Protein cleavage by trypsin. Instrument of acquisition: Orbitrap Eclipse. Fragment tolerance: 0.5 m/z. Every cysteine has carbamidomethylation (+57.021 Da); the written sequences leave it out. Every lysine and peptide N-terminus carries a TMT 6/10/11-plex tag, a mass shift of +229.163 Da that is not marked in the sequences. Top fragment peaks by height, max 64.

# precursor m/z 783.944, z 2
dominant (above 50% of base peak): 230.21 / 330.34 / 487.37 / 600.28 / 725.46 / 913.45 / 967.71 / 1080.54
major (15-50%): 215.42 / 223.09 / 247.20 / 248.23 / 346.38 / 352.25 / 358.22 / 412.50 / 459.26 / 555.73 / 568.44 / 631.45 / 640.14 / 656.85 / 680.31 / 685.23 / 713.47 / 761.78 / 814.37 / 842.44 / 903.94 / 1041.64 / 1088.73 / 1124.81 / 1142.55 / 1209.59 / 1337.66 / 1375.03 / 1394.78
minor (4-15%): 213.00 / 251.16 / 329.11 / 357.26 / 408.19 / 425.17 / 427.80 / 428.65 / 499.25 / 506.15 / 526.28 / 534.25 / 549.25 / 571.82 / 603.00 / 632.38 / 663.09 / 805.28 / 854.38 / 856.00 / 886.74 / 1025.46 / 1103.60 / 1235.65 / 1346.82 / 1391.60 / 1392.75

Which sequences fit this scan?
QELLEAQTHIR
Certainty: 0.99

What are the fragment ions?
330.34 a1, 358.22 b1, 408.19 y3-NH3, 425.17 y3, 427.80 y7(2+), 459.26 a2, 487.37 b2, 526.28 y4, 600.28 b3, 713.47 b4, 725.46 y6, 842.44 b5, 854.38 y7, 913.45 b6, 967.71 y8, 1041.64 b7, 1080.54 y9, 1142.55 b8, 1209.59 y10, 1392.75 b10

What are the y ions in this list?
y3, y4, y6, y7, y8, y9 and y10.

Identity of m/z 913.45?
Identity of m/z 913.45: b6 - the first 6 residues (QELLEA), charge 1+.

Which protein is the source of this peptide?
Dehydrogenase/reductase SDR family member 11 (Dhrs11, Q3U0B3), residues 182 to 192.